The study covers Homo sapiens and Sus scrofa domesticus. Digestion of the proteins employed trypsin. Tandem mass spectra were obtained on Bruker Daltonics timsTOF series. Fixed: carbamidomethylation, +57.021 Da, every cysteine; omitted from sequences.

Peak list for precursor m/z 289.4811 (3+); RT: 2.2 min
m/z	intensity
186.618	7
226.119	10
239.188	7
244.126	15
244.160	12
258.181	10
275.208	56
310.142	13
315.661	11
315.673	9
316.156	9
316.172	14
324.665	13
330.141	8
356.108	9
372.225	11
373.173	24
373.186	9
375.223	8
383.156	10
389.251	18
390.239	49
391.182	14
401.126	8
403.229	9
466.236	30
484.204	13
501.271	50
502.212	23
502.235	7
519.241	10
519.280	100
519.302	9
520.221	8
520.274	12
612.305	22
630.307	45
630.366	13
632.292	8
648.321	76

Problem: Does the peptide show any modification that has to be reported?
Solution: No.

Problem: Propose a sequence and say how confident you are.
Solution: FAEEDKK 0.95

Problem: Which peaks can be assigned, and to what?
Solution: y2 275.21, y3 390.24, y4 519.28, y5 648.32, y5²⁺ 324.67, y2-NH3 258.18, y3-H2O 372.23, y3-H2O²⁺ 186.62, y4-H2O 501.27, y5-H2O 630.31, y5-H2O²⁺ 315.66, y5-NH3²⁺ 316.16, b3-H2O 330.14, EDK internal 373.17

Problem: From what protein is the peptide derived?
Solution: Endoplasmic reticulum chaperone BiP (HSPA5, P11021, Homo sapiens), residues 548 to 554; number of other genes with the same peptide: 3.

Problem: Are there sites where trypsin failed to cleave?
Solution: 1 (after K6).

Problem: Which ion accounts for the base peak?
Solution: m/z 519.280 is labelled y4, which refers to the last 4 residues (EDKK), charge 1+.

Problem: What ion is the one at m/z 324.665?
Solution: Assignment for m/z 324.665: y5²⁺, i.e. the last 5 residues (EEDKK), charge 2+.